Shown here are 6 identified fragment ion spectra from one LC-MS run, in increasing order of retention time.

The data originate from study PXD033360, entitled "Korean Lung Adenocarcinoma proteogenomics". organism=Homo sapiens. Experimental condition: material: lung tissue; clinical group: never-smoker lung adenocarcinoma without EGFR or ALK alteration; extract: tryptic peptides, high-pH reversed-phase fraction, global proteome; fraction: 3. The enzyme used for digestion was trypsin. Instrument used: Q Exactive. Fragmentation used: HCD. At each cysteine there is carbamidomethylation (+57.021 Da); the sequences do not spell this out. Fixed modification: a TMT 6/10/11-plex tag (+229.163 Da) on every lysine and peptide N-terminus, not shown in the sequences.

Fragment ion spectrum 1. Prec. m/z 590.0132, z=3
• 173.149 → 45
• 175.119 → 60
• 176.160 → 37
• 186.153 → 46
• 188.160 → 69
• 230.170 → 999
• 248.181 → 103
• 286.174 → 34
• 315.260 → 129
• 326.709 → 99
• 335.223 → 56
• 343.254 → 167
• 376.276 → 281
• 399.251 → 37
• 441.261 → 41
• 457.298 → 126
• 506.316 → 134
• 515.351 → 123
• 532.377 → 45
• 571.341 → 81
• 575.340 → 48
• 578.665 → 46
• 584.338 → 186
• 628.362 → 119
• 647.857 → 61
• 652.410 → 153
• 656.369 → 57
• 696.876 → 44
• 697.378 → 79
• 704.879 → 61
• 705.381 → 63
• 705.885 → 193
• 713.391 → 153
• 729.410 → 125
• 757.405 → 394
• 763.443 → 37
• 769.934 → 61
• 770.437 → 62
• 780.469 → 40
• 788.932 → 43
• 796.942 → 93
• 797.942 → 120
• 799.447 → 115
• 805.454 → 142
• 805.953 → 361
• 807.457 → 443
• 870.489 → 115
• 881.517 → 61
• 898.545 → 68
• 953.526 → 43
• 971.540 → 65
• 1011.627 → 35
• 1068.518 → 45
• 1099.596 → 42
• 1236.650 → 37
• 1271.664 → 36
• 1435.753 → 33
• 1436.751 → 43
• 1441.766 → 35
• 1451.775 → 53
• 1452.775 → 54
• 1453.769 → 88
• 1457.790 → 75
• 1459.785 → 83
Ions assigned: 230.170 tag ion; 757.405 b5; 376.276 y1; 584.338 p-NH3+++; 343.254 b1; 713.391 y10++; 652.410 y3-NH3; 506.316 y6++; 315.260 a1; 457.298 b2; 729.410 a5; 515.351 y2-NH3; 628.362 b4; 870.489 b6; 326.709 y3-NH3++; 571.341 b3; 898.545 y5; 971.540 b7; 705.381 y10-NH3++ M+1; 647.857 y9-NH3++; 704.879 y10-NH3++; 881.517 y5-NH3; 656.369 y9++; 335.223 y3++; 532.377 y2; 696.876 b10++; 953.526 b7-H2O; 1099.596 b8; 441.261 y5-NH3++; 780.469 y4-NH3; 399.251 y4++; 1236.650 b9; 1011.627 y6
Top hit: LNNGEITQHRK, probability 99%
Error: +1.2 ppm
Protein's organism: Homo sapiens

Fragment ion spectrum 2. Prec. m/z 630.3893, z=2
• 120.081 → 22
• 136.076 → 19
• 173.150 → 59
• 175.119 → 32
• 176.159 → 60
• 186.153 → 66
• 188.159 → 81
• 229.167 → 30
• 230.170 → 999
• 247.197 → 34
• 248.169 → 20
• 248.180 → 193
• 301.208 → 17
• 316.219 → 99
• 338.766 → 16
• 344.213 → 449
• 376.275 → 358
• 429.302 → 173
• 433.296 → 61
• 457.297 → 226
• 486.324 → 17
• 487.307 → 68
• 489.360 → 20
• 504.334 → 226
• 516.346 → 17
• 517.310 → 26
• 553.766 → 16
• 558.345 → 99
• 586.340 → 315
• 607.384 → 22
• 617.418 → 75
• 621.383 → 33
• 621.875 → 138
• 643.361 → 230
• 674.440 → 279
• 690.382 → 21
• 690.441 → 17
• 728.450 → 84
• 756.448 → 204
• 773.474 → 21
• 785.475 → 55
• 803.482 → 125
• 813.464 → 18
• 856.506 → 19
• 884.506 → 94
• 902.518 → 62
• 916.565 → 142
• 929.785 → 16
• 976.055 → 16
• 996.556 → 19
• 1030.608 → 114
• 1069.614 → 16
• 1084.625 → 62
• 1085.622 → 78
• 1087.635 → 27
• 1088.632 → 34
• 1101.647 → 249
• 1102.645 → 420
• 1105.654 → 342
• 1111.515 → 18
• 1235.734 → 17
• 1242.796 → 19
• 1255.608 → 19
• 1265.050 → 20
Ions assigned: 230.170 tag ion; 344.213 b1; 376.275 y1; 586.340 b3; 674.440 y4; 643.361 b4; 457.297 b2; 504.334 y2; 756.448 b5; 429.302 a2; 916.565 y6; 621.875 p-NH3++; 803.482 y5; 316.219 a1; 558.345 a3; 884.506 b6; 728.450 a5; 617.418 y3; 487.307 y2-NH3; 785.475 y5-H2O; 621.383 p-H2O++; 856.506 a6; 486.324 y2-H2O
Top hit: NLEGLQK, probability 99%
Error: -0.8 ppm
Protein's organism: Homo sapiens

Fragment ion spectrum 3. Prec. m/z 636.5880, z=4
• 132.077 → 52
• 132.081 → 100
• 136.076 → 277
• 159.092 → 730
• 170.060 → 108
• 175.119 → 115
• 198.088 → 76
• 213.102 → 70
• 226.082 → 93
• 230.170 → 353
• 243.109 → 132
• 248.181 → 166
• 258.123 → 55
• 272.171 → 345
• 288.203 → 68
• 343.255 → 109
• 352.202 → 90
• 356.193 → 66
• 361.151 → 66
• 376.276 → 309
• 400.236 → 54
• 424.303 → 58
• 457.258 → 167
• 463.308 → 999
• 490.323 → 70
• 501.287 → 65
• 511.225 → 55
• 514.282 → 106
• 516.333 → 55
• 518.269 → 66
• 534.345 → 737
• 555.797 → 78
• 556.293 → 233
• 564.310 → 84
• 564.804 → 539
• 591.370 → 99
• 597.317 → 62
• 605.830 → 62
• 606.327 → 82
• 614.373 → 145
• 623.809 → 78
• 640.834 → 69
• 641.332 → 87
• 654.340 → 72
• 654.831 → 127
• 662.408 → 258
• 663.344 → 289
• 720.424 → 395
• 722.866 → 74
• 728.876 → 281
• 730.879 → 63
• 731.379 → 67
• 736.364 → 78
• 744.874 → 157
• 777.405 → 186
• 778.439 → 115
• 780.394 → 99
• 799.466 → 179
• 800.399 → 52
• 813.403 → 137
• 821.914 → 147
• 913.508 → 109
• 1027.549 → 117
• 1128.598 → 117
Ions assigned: 463.308 y2; 534.345 y3; 159.092 imm(W); 720.424 y4; 230.170 tag ion; 376.276 y1; 136.076 imm(Y); 662.408 b4; 799.466 b5; 457.258 b6++; 1027.549 b7; 343.255 b1; 913.508 b6; 514.282 b7++; 591.370 b3; 352.202 y4-NH3++; 490.323 b2; 258.123 internal WA; 516.333 y3-H2O; 400.236 b5++
Top hit: LFTAHNNM[+15.9949]TNYATVWASK, probability 90%
Error: +7.3 ppm
Protein's organism: Homo sapiens

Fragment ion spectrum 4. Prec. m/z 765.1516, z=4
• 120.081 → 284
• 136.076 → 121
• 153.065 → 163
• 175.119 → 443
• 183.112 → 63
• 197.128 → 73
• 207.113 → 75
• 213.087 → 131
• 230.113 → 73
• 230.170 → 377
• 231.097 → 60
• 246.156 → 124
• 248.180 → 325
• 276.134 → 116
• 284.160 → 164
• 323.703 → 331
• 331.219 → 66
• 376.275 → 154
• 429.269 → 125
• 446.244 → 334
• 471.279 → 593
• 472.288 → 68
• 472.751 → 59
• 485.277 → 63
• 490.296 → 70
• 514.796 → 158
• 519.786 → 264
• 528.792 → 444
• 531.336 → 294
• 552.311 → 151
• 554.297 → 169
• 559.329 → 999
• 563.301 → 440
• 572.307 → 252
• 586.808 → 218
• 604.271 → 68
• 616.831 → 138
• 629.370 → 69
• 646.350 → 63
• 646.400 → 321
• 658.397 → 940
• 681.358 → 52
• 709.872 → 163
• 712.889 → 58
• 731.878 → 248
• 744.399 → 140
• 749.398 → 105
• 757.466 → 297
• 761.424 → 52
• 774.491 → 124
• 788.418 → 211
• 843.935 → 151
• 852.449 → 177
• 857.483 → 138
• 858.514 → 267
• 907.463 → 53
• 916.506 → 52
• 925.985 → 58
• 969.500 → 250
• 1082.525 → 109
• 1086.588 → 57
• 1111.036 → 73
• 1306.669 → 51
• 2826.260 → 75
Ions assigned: 559.329 b3; 658.397 b4; 175.119 y1; 230.170 tag ion; 446.244 b2; 323.703 y5++; 646.400 y5; 757.466 b5; 531.336 a3; 120.081 imm(F); 969.500 y16++; 731.878 y12++; 788.418 y13++; 852.449 y14++; 552.311 y9++; 843.935 y14-NH3++; 744.399 y6-NH3; 857.483 y7-NH3; 616.831 y10++; 213.087 internal TE-H2O; 276.134 internal FQ; 230.113 internal TQ; 629.370 y5-NH3; 472.288 internal TTLR; 331.219 y2; 231.097 internal TE; 925.985 y15++; 1086.588 y9-NH3; 681.358 y11++; 761.424 y6; 1306.669 y22++
Top hit: ESIVVM[+15.9949]ESSFQITEETQIDTTLRR, probability 90%
Error: +7.6 ppm
Protein's organism: Homo sapiens

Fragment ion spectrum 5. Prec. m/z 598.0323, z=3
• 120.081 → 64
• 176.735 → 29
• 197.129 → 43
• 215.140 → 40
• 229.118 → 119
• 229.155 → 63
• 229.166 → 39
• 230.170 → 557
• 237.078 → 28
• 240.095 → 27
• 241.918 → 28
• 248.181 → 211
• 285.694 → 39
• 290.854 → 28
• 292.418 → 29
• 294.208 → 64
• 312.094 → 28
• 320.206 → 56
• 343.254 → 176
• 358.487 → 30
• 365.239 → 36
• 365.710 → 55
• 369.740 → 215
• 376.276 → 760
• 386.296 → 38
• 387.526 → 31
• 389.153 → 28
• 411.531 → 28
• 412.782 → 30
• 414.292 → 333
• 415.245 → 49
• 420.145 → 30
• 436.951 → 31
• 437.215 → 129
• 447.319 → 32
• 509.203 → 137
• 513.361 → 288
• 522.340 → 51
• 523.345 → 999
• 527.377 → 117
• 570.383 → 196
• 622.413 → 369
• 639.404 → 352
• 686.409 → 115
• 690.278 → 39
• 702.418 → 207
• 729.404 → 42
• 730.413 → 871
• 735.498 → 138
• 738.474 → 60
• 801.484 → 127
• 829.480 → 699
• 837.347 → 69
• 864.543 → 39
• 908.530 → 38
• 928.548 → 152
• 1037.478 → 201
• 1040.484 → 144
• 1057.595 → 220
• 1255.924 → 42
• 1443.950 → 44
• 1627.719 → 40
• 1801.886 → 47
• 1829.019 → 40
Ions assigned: 523.345 y2; 730.413 b5; 376.276 y1; 829.480 b6; 230.170 tag ion; 622.413 y3; 414.292 b2; 513.361 b3; 1057.595 b8; 702.418 a5; 570.383 b4; 343.254 b1; 928.548 b7; 735.498 y4; 801.484 a6; 229.118 internal VE; 120.081 imm(F); 864.543 y5; 386.296 a2
Top hit: LAVGCVVELVFK, probability 99%
Error: +0.9 ppm
Protein's organism: Homo sapiens

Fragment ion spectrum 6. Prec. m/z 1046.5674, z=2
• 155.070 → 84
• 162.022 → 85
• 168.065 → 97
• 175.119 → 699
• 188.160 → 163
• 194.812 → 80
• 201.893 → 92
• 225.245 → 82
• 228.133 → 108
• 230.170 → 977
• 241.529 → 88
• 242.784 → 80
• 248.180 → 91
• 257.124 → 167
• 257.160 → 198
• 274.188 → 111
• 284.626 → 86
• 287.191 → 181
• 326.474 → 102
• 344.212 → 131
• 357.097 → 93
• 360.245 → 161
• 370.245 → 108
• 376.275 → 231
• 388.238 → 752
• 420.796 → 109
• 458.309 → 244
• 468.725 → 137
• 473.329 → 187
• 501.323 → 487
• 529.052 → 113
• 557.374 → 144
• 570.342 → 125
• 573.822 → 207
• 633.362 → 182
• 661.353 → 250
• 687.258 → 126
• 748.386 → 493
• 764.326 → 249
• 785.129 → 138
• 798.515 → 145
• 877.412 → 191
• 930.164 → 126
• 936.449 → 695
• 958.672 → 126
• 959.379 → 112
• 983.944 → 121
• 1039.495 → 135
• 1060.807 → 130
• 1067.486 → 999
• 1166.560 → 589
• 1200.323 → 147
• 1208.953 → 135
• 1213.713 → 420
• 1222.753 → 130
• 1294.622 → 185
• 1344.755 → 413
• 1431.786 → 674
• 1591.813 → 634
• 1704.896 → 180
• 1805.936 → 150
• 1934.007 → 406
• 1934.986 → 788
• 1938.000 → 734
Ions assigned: 1067.486 b8; 230.170 tag ion; 388.238 b2; 175.119 y1; 936.449 b7; 1431.786 y13; 1591.813 y14; 1166.560 b9; 748.386 b5; 501.323 b3; 1213.713 y11; 1344.755 y12; 661.353 b4; 458.309 y4; 257.160 y2-NH3; 473.329 a3; 1294.622 b10; 633.362 a4; 287.191 b1; 1704.896 y15; 257.124 internal QQ; 360.245 a2; 1805.936 y16; 798.515 y7; 557.374 y5; 1039.495 a8; 570.342 y10-NH3++; 274.188 y2; 370.245 y3-NH3; 228.133 internal VQ
Top hit: GTLCSMGMVQQLVALVR, probability 99%
Error: -0.2 ppm
Protein's organism: Homo sapiens